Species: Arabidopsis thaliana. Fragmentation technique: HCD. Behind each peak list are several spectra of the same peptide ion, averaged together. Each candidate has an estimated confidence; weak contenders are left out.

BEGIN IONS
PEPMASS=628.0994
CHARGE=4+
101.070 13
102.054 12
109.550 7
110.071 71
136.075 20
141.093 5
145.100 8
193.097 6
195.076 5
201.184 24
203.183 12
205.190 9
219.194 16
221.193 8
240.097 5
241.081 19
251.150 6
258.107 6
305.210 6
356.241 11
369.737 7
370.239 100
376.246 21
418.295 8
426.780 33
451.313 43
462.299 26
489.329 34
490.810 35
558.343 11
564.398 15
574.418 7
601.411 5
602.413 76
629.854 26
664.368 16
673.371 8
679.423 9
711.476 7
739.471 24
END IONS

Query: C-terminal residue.
The residue is lysine (K).

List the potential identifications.
(itraq8)-ALLHLAGYDSVQEEDLK(itraq8)
Confidence in the match: near certain

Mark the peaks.
101.070 = immonium Q | 102.054 = immonium E | 110.071 = immonium H | 136.075 = immonium Y | 240.097 = int(QE-H2O) | 251.150 = int(LH) | 258.107 = int(QE) | 305.210 = cleaved tag | 370.239 = b4²⁺ | 376.246 = b1 | 426.780 = b5²⁺ | 451.313 = y1 | 462.299 = b6²⁺ | 489.329 = b2 | 490.810 = b7²⁺ | 564.398 = y2 | 574.418 = a3 | 602.413 = b3 | 629.854 = b9²⁺ | 664.368 = b10-H2O²⁺ | 673.371 = b10²⁺ | 679.423 = y3 | 711.476 = a4 | 739.471 = b4

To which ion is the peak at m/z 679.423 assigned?
Peak at m/z 679.423, assigned y3: the last 3 residues (DLK), charge 1+.

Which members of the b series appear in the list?
b1, b2, b3, b4, b5, b6, b7, b9 and b10.

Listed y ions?
y1, y2 and y3.